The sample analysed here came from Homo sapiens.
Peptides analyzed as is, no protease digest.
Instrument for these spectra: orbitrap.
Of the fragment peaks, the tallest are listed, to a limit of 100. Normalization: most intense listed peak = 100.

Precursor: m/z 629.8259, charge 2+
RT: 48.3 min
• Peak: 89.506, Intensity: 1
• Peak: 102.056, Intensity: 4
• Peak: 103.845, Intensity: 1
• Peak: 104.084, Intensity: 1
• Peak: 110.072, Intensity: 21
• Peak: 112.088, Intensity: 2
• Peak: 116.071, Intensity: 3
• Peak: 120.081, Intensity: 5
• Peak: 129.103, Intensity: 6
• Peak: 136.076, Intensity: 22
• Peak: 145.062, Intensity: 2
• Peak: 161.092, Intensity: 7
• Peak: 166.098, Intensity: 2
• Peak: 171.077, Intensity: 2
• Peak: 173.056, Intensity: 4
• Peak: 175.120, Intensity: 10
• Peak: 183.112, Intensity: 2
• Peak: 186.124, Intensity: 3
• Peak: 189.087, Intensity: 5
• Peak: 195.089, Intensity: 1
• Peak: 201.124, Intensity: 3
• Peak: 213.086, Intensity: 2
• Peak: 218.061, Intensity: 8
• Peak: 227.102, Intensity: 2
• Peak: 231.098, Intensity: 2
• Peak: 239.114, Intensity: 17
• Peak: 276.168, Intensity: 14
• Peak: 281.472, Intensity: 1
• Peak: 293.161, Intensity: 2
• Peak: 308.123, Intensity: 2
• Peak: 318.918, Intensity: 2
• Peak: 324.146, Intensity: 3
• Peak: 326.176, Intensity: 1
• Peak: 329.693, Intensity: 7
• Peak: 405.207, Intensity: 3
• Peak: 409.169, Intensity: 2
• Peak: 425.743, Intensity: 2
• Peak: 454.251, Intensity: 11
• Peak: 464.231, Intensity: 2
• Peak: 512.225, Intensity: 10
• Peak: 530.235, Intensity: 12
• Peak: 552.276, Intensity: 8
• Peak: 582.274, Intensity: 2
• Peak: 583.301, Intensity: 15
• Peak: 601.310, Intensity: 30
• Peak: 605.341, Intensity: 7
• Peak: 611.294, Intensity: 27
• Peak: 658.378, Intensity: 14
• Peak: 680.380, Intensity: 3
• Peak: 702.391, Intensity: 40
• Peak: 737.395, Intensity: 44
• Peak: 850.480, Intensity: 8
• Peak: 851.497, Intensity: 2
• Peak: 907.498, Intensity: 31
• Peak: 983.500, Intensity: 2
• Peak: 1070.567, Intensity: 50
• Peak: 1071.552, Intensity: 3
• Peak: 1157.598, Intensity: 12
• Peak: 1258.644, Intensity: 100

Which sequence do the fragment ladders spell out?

For precursor m/z 629.8259 and charge 2+: neutral mass 1257.637 Da.

Start at 19.018 (water plus a proton) and follow the y series from the C-terminus:
y1 175.120: +156.102 = R
y2 276.168: +101.048 = T
y3 405.207: +129.039 = E
y4 552.276: +147.069 = F
y5 680.380: +128.104 = K
y6 737.395: +57.015 = G
y7 850.480: +113.085 = L/I
y8 907.498: +57.018 = G
y9 1070.567: +163.069 = Y
y10 1157.598: +87.031 = S
Difference between MH+ and the last y ion: 101.05 = T

Take a proton (1.007) as the start and read the b series from the N-terminus:
b2 189.087: +188.080 = a mass that would fit G + M, or S + T
b4 409.169: +220.082 = a mass that would fit G + Y
b(n) 983.500: +574.331 = a gap (residues unknown)
Last b ion to whole peptide (MH+, less water): 257.13 = a mass that would fit A + W, or E + K, or R + T

Spectrum assigned to TSYGLGKFETR (calc. 1257.635 Da). These steps cannot tell L from I.

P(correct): 99%
Marked peaks: 175.120 y1 | 276.168 y2 | 405.207 y3 | 552.276 y4 | 680.380 y5 | 737.395 y6 | 850.480 y7 | 425.743 y7++ | 907.498 y8 | 454.251 y8++ | 1070.567 y9 | 1157.598 y10 | 189.087 b2 | 409.169 b4 | 983.500 b9 | 171.077 b2-H2O | 161.092 a2 | 1258.644 p | 308.123 int. SYG | 102.056 immonium E | 112.088 immonium R-NH3 | 120.081 immonium F | 136.076 immonium Y